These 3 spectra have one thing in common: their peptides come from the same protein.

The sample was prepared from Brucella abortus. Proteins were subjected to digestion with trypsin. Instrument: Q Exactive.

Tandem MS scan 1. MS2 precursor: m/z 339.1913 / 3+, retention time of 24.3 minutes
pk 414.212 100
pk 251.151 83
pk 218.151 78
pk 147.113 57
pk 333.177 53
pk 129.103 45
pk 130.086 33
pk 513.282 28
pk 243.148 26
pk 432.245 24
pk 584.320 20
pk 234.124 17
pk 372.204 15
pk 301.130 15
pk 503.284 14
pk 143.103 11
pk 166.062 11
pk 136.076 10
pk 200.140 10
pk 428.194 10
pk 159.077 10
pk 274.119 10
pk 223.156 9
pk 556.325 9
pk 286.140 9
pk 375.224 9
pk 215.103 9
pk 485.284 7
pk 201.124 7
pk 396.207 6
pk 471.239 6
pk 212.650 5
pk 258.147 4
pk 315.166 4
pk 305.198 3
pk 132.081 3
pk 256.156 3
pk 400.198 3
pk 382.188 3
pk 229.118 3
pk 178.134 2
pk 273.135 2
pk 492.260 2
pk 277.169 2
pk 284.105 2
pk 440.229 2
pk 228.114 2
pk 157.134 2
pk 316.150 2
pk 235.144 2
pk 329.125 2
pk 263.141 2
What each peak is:
ion	m/z
y(1)-H2O	129.10
y(1)-NH3	130.09
imm. Y	136.08
y(1)	147.11
y(2)-H2O	200.14
y(2)-NH3	201.12
int. VD	215.10
y(2)	218.15
a(2)	223.16
int. YV-CO	235.14
b(2)	251.15
int. YV	263.14
int. HY-CO	273.14
int. AVD	286.14
int. HY	301.13
y(3)-H2O	315.17
y(3)-NH3	316.15
y(3)	333.18
b(3)-H2O	396.21
int. HYV	400.20
b(3)	414.21
y(4)	432.25
int. HYVA	471.24
a(4)	485.28
y(5)	503.28
b(4)	513.28
a(5)	556.33
b(5)	584.32
Proposed sequence: LHYVAVDAK (confidence 99%)

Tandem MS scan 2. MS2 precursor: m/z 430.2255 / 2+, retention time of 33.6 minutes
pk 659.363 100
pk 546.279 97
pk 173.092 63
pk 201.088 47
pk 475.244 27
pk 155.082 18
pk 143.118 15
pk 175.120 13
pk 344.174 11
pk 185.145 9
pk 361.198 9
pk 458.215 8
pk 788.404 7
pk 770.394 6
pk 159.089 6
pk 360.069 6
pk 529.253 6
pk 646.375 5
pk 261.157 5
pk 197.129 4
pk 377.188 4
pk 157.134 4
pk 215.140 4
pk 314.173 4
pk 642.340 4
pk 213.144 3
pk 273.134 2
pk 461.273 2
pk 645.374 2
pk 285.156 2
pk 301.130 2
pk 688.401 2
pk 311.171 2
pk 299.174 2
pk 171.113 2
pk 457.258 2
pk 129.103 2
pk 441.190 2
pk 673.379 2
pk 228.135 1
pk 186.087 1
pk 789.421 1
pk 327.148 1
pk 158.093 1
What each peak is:
ion	m/z
y(1)-NH3	158.09
imm. W	159.09
a(2)	173.09
y(1)	175.12
int. AN	186.09
b(2)	201.09
int. NW-CO	273.13
int. IAN	299.17
int. NW	301.13
b(3)	314.17
y(2)-NH3	344.17
y(2)	361.20
y(3)-NH3	458.22
y(3)	475.24
y(4)-NH3	529.25
y(4)	546.28
y(5)-NH3	642.34
y(5)	659.36
y(6)-H2O	770.39
y(6)	788.40
Proposed sequence: AEIANWR (confidence 99%)

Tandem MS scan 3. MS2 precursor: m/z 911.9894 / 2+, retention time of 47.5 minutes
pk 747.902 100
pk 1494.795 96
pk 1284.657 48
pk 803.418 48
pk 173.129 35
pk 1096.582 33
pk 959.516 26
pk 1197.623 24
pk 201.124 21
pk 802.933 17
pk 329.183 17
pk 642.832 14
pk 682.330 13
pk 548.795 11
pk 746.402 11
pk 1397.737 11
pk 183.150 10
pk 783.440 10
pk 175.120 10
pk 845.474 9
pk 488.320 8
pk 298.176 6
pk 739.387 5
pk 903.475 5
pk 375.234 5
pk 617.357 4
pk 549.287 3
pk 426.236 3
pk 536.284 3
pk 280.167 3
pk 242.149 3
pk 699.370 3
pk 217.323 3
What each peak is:
ion	m/z
a(2)	173.13
y(1)	175.12
b(2)	201.12
int. LQ	242.15
int. PIS-H2O	280.17
int. PIS	298.18
b(3)	329.18
y(3)	375.23
b(4)	426.24
y(4)	488.32
int. PISTH	536.28
y(9)^2+	548.80
y(5)	617.36
y(11)^2+	642.83
y(12)^2+	699.37
y(13)-NH3^2+	739.39
y(6)	746.40
y(13)^2+	747.90
y(14)-H2O^2+	802.93
y(14)-NH3^2+	803.42
y(7)	845.47
prec-NH3^2+	903.48
y(8)	959.52
y(9)	1096.58
y(10)	1197.62
y(11)	1284.66
y(12)	1397.74
y(13)	1494.80
Proposed sequence: SLQPISTHNVEELTVR (confidence 99%)

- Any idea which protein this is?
  Glucose-6-phosphate 1-dehydrogenase (zwf, Q578Q7).

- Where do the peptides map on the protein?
  LHYVAVDAK (88-96), SLQPISTHNVEELTVR (273-288), AEIANWR (323-329).

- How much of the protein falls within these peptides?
  A total of 32 of 491 residues (7%).